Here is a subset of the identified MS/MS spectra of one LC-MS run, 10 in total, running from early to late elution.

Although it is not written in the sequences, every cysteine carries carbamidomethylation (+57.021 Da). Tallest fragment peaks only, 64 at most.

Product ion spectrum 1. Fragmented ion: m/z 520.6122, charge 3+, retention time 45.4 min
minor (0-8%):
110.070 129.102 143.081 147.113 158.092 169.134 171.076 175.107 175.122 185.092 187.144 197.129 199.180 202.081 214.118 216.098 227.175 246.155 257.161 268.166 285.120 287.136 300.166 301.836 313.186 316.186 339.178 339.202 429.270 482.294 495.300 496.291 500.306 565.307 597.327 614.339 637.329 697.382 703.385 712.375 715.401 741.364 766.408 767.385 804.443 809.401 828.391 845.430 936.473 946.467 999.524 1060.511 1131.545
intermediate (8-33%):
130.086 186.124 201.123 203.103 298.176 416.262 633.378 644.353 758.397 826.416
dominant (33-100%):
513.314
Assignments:
m/z 175.122: y1 +R
m/z 246.155: y2 +A
m/z 416.262: y4 +VA
m/z 513.314: y5 +P
m/z 257.161: y5++
m/z 644.353: y6 +M
m/z 758.397: y7 +N
m/z 845.430: y8 +S
m/z 946.467: y9 +T
m/z 1060.511: y10 +N
m/z 1131.545: y11 +A
m/z 203.103: b2 +TT
m/z 316.186: b3 +L
m/z 429.270: b4 +I
m/z 500.306: b5 +A
m/z 715.401: b7 +NT
m/z 158.092: y1-NH3
m/z 300.166: y3-NH3
m/z 496.291: y5-NH3
m/z 741.364: y7-NH3
m/z 828.391: y8-NH3
m/z 185.092: b2-H2O
m/z 298.176: b3-H2O
m/z 482.294: b5-H2O
m/z 597.327: b6-NH3
m/z 697.382: b7-H2O
m/z 175.107: a2
m/z 143.081: int. AA
m/z 169.134: int. PV-CO
m/z 197.129: int. PV
m/z 199.180: int. LI-CO
m/z 202.081: int. SN
m/z 216.098: int. NT
m/z 227.175: int. LI
m/z 268.166: int. PVA
m/z 287.136: int. ANT
m/z 339.202: int. PVAA
Possible peptides: {"TTLIANTSNMPVAAR": 0.99}
Modifications: none
Elemental formula: C65H114N20O22S
Matched intensity: 73%
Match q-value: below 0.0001

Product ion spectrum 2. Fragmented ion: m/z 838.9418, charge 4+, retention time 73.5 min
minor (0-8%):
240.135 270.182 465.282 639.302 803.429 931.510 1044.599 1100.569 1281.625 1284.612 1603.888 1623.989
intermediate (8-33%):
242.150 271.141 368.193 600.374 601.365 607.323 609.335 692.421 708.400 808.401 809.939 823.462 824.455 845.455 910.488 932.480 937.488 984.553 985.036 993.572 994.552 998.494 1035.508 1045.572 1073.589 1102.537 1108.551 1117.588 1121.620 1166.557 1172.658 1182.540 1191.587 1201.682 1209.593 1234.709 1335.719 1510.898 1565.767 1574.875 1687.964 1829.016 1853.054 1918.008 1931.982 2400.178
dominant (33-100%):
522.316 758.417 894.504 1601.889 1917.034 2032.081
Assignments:
m/z 522.316: y4
m/z 692.421: y6 +GI
m/z 823.462: y7 +M
m/z 894.504: y8 +A
m/z 993.572: y9 +V
m/z 1121.620: y10 +Q
m/z 1234.709: y11 +L
m/z 1601.889: y15
m/z 1829.016: y17 +NL
m/z 242.150: b2 +LQ
m/z 607.323: b5 +VEH
m/z 1035.508: b9
m/z 1182.540: b10 +M(ox)
m/z 1281.625: b11 +V
m/z 609.335: y11-NH3++
m/z 984.553: y19-NH3++
m/z 240.135: int. PAA
m/z 271.141: int. GVN
m/z 368.193: int. PAAQ
Possible peptides: {"LQVEHPTTEM(ox)VSGVNLPAAQLQVAMGIPLHR": 0.90}
Modifications: oxidation on M10
Elemental formula: C146H242N42O44S2
Matched intensity: 38%
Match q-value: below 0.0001

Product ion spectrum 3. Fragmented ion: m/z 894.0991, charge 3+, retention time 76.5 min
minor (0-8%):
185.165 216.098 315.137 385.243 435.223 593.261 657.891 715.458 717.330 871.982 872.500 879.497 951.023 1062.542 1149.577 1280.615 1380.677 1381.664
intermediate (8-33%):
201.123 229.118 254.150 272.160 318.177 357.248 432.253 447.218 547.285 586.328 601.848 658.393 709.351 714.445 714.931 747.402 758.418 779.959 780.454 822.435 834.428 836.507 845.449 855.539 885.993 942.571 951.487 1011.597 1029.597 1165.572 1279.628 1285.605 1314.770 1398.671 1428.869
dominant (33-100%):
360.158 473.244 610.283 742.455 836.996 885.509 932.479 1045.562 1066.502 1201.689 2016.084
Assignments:
m/z 318.177: y3 +NGK
m/z 447.218: y4 +E
m/z 610.283: y5 +Y
m/z 709.351: y6 +V
m/z 822.435: y7 +L
m/z 951.487: y8 +E
m/z 1066.502: y9 +D
m/z 1165.572: y10 +V
m/z 1279.628: y11 +N
m/z 1380.677: y12 +T
m/z 201.123: b2 +LS
m/z 272.160: b3 +A
m/z 385.243: b4 +I
m/z 593.261: y5-NH3
m/z 254.150: b3-H2O
m/z 357.248: a4
m/z 216.098: int. GGT
m/z 435.223: int. SAIY
Possible peptides: {"LSAIYGGTYM(ox)LNTNVDELVYENGK": 0.99}
Modifications: oxidation on M10
Elemental formula: C118H182N28O41S
Matched intensity: 22%
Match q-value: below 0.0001

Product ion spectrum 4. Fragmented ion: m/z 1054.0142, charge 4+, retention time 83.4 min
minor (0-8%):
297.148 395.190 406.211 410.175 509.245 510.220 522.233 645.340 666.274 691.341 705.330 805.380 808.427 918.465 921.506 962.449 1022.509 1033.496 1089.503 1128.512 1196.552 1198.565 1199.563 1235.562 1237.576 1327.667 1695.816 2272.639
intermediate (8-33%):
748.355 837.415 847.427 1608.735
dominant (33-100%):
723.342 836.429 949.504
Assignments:
m/z 406.211: y3 +MQK
m/z 691.341: y6 +GLD
m/z 748.355: y7 +G
m/z 847.427: y8 +V
m/z 962.449: y9 +D
m/z 1033.496: y10 +A
m/z 1196.552: y11 +Y
m/z 1608.735: y15
m/z 410.175: b4
m/z 509.245: b5 +V
m/z 723.342: b7 +VD
m/z 836.429: b8 +I
m/z 949.504: b9 +L
m/z 705.330: b7-H2O
m/z 808.427: a8
m/z 921.506: a9
m/z 395.190: int. PPEA
m/z 510.220: int. PPEAD
Possible peptides: {"HSNAVVDILPPEADSSIAM(ox)LGVDEKPDVTYADVGGLDMQK": 0.90}
Modifications: oxidation on M19
Elemental formula: C181H290N46O65S2
Matched intensity: 81%
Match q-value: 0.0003

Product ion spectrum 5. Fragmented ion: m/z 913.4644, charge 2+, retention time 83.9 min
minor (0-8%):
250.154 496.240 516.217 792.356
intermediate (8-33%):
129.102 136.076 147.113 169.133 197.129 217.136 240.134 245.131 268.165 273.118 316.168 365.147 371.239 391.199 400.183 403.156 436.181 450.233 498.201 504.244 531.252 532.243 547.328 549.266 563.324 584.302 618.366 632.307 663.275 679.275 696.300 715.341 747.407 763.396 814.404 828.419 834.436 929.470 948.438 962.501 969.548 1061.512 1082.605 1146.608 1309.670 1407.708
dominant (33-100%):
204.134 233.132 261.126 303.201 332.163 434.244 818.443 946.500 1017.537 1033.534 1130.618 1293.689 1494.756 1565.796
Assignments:
m/z 147.113: y1 +K
m/z 204.134: y2 +G
m/z 303.201: y3 +V
m/z 434.244: y4 +M
m/z 547.328: y5 +L
m/z 618.366: y6 +A
m/z 747.407: y7 +E
m/z 818.443: y8 +A
m/z 946.500: y9 +Q
m/z 1017.537: y10 +A
m/z 1130.618: y11 +L
m/z 1293.689: y12 +Y
m/z 1494.756: y14 +SN
m/z 1565.796: y15 +A
m/z 261.126: b2 +M(ox)L
m/z 332.163: b3 +A
m/z 696.300: b6 +SNY
m/z 129.102: y1-H2O
m/z 929.470: y9-NH3
m/z 197.129: b2-CH4SO
m/z 268.165: b3-CH4SO
m/z 516.217: b5-NH3
m/z 632.307: b6-CH4SO
m/z 679.275: b6-NH3
m/z 792.356: b7-NH3
m/z 1061.512: b10-H2O
m/z 233.132: a2
m/z 217.136: int. LM-CO
m/z 245.131: int. LM
m/z 273.118: int. ASN
m/z 316.168: int. ALM
m/z 365.147: int. SNY
m/z 391.199: int. NYL
m/z 400.183: int. AQAE
m/z 436.181: int. ASNY
m/z 136.076: imm Y
Possible peptides: {"M(ox)LASNYLAQAEALMVGK": 0.99}
Modifications: oxidation on M1
Elemental formula: C79H132N20O25S2
Matched intensity: 76%
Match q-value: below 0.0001

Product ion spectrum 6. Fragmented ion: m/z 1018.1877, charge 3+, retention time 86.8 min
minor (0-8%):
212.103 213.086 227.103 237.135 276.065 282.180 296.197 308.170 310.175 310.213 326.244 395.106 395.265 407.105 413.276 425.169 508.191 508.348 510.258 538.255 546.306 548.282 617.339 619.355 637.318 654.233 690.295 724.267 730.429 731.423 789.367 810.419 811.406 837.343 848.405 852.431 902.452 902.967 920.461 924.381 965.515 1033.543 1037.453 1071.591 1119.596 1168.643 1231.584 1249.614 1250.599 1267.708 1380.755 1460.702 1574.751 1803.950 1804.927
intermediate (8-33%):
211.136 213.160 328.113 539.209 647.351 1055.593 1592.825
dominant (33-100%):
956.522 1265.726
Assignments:
m/z 310.175: y2 +YK
m/z 546.306: y4 +HV
m/z 617.339: y5 +A
m/z 730.429: y6 +I
m/z 956.522: y8 +PE
m/z 1055.593: y9 +V
m/z 1265.726: y11 +PL
m/z 1380.755: y12 +D
m/z 1592.825: y14 +PD
m/z 1803.950: y16 +PN
m/z 902.452: y16++
m/z 213.160: b2 +VL
m/z 326.244: b3 +L
m/z 413.276: b4 +S
m/z 920.461: b8
m/z 1033.543: b9 +L
m/z 1249.614: b11 +TD
m/z 1460.702: b13 +PN
m/z 395.265: b4-H2O
m/z 508.348: b5-H2O
m/z 1231.584: b11-H2O
m/z 212.103: int. PN
m/z 213.086: int. DP
m/z 227.103: int. PE
m/z 237.135: int. HV
m/z 308.170: int. AHV
m/z 310.213: int. PLV
m/z 328.113: int. PDD
m/z 395.106: int. CSM(ox)
m/z 425.169: int. PDDP
m/z 508.191: int. ICSM(ox)
m/z 538.255: int. PDDPL
m/z 539.209: int. PNPDD
m/z 548.282: int. PEIAH
m/z 637.318: int. PDDPLV
m/z 647.351: int. PEIAHV
Possible peptides: {"VLLSICSM(ox)LTDPNPDDPLVPEIAHVYK": 0.99}
Modifications: oxidation on M8
Elemental formula: C136H218N32O43S2
Matched intensity: 80%
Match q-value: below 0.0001

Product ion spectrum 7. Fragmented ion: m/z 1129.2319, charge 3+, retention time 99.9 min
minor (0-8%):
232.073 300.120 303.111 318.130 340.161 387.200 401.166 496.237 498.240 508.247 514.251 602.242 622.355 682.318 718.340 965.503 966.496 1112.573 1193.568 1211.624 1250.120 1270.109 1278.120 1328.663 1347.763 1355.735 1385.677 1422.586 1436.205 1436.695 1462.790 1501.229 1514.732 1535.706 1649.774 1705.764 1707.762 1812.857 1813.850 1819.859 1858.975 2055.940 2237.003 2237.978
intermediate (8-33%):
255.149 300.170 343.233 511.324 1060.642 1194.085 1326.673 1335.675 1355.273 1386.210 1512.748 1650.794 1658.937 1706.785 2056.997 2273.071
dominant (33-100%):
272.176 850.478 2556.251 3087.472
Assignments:
m/z 343.233: y3 +PVK
m/z 511.324: y5 +PA
m/z 850.478: y8 +PNQ
m/z 965.503: y9 +D
m/z 1112.573: y10 +F
m/z 1326.673: y12 +DV
m/z 1512.748: y13 +W
m/z 1812.857: y15 +YH
m/z 1278.120: y23++
m/z 300.170: b2 +WI
m/z 387.200: b3 +S
m/z 718.340: b6 +ETT
m/z 622.355: y6-NH3
m/z 498.240: b4-H2O
m/z 272.176: a2
m/z 300.120: int. SET-H2O
m/z 318.130: int. SET
m/z 340.161: int. PNQ
m/z 508.247: int. PNQPA
Possible peptides: {"WISETTLGLITDGSVYHWDVFDPNQPAPVK": 0.90}
Modifications: none
Elemental formula: C157H229N37O47
Matched intensity: 43%
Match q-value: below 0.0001

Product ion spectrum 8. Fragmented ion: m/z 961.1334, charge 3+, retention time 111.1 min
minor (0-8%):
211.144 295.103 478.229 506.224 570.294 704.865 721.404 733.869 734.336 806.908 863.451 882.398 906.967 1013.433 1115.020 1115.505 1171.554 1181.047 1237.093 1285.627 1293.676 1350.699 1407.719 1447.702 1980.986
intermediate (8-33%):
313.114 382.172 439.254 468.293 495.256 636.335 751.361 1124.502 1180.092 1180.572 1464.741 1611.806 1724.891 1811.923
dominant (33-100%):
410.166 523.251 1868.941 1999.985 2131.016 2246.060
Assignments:
m/z 468.293: y4
m/z 1293.676: y16
m/z 1350.699: y17 +G
m/z 1407.719: y18 +G
m/z 1464.741: y19 +G
m/z 1611.806: y20 +F
m/z 1724.891: y21 +L
m/z 1811.923: y22 +S
m/z 1868.941: y23 +G
m/z 1999.985: y24 +M
m/z 2131.016: y25 +M
m/z 2246.060: y26 +D
m/z 313.114: b3 +(pyro)-QSN
m/z 410.166: b4 +P
m/z 523.251: b5 +L
m/z 636.335: b6 +L
m/z 751.361: b7 +D
m/z 882.398: b8 +M
m/z 1013.433: b9 +M
m/z 721.404: y7-NH3
m/z 1447.702: y19-NH3
m/z 1115.020: y26-NH3++
m/z 1171.554: y27-NH3++
m/z 295.103: b3-H2O
m/z 506.224: b5-NH3
m/z 734.336: b7-NH3
m/z 382.172: a4
m/z 495.256: a5
m/z 211.144: int. PL
m/z 439.254: int. PLLD
m/z 570.294: int. PLLDM
Possible peptides: {"(pyro)-QSNPLLDMMGSLFGGGGGGGGAGAAGGRPPVR": 0.90}
Modifications: cyclisation to pyroglutamate on the N-terminus
Elemental formula: C121H193N39O39S2
Matched intensity: 89%
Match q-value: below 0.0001

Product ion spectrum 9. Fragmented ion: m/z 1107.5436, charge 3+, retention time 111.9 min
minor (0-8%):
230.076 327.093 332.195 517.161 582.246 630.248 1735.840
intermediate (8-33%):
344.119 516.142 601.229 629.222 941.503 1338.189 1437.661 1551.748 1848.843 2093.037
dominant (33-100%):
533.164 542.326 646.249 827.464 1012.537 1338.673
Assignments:
m/z 332.195: y3 +NAK
m/z 542.326: y5 +PL
m/z 827.464: y8 +PST
m/z 941.503: y9 +N
m/z 1012.537: y10 +A
m/z 2093.037: y20
m/z 1338.189: y26++
m/z 533.164: b4
m/z 646.249: b5 +I
m/z 516.142: b4-NH3
m/z 582.246: b5-CH4SO
m/z 629.222: b5-NH3
m/z 230.076: int. DN
m/z 344.119: int. DNN
Possible peptides: {"(ac)-M(ox)DNNIPVTGLDDLTAHMDALIANPSTPLNAK": 0.90}
Modifications: acetylation on the N-terminus and oxidation on M1
Elemental formula: C141H230N38O50S2
Matched intensity: 77%
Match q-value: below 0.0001

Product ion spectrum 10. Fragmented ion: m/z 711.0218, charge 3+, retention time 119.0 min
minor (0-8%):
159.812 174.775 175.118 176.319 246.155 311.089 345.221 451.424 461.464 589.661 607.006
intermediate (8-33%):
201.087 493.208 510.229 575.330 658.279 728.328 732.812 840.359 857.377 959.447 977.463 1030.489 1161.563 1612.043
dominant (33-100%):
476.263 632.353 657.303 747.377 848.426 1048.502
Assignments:
m/z 175.118: y1 +R
m/z 246.155: y2 +A
m/z 345.221: y3 +V
m/z 476.263: y4 +M
m/z 575.330: y5 +V
m/z 632.353: y6 +G
m/z 747.377: y7 +D
m/z 848.426: y8 +T
m/z 977.463: y9 +E
m/z 1048.502: y10 +A
m/z 510.229: b5
m/z 657.303: b6 +F
m/z 728.328: b7 +A
m/z 857.377: b8 +E
m/z 959.447: y9-H2O
m/z 1030.489: y10-H2O
m/z 493.208: b5-NH3
m/z 201.087: int. AE
Possible peptides: {"(pyro)-QGLNNFAEILAETDGVMVAR": 0.99}
Modifications: cyclisation to pyroglutamate on the N-terminus
Elemental formula: C92H147N25O31S
Matched intensity: 84%
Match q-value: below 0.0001

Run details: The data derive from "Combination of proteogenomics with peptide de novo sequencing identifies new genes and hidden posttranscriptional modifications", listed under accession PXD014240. Organism of origin: Sordaria macrospora. Experimental condition: strain: R19027 (wild type); genotype: wild type; genome: PRJNA391581; material: mycelium; time: 7 days; medium: BMM liquid medium; method: trypsin digestion, pH 8. The sample was digested using trypsin.